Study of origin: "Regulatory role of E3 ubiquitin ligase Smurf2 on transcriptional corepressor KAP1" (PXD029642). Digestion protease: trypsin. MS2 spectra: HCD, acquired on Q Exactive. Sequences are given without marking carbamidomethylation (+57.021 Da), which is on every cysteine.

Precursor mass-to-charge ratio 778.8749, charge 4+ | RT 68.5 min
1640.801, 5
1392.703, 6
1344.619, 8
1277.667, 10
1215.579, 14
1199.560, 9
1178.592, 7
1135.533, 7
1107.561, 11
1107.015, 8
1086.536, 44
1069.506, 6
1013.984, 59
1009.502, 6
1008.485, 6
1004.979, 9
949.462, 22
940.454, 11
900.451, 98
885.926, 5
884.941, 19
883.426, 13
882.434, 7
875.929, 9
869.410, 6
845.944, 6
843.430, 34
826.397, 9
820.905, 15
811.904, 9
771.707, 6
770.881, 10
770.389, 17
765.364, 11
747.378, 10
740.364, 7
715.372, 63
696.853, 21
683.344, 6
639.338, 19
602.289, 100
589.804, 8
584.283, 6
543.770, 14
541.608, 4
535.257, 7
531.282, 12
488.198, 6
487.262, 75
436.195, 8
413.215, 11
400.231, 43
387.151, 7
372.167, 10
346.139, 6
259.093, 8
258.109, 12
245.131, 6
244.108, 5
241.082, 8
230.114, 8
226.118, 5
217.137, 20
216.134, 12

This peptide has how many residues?
27 residues long.

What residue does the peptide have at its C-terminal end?
The residue is arginine (R).

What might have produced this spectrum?
SKESVSFKDVAVDFTQEEWGQLDSPQR
How sure: almost certain

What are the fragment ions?
602.289 (y5); 900.451 (y8); 487.262 (y4); 715.372 (y6); 1013.984 (b18^2+); 1086.536 (y9); 400.231 (y3); 843.430 (y7); 949.462 (b17^2+); 696.853 (b13^2+); 639.338 (b12^2+); 884.941 (b16^2+); 770.389 (b14^2+); 820.905 (b15^2+); 543.770 (y9^2+); 1215.579 (y10); 883.426 (y8-NH3); 258.109 (int QE); 531.282 (b5); 216.134 (b2); 940.454 (b17-H2O^2+); 1107.561 (b10); 413.215 (y7-H2O^2+); 747.378 (b7-H2O); 372.167 (int WGQ); 1277.667 (b12); 826.397 (y7-NH3); 811.904 (b15-H2O^2+); 1199.560 (b21^2+); 875.929 (b16-H2O^2+); 1004.979 (b18-H2O^2+); 230.114 (int TQ); 1107.015 (b19^2+); 1344.619 (y11); 259.093 (int EE); 589.804 (b11^2+); 241.082 (int EE-H2O); 1178.592 (b11); 387.151 (int QEE); 535.257 (y9-NH3^2+); 1135.533 (b20^2+); 882.434 (y8-H2O); 1008.485 (b9); 1069.506 (y9-NH3); 584.283 (y5-H2O); 1392.703 (b13); 488.198 (int TQEE); 226.118 (int PQ); 244.108 (int WG); 1640.801 (b15)

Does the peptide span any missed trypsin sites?
Yes; the enzyme missed 2, after K2 and K8.

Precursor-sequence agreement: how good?
The error is -2.6 ppm, given a calculated m/z of 778.8769.

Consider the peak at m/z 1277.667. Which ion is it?
The ion b12 accounts for m/z 1277.667: the first 12 residues (SKESVSFKDVAV), charge 1+.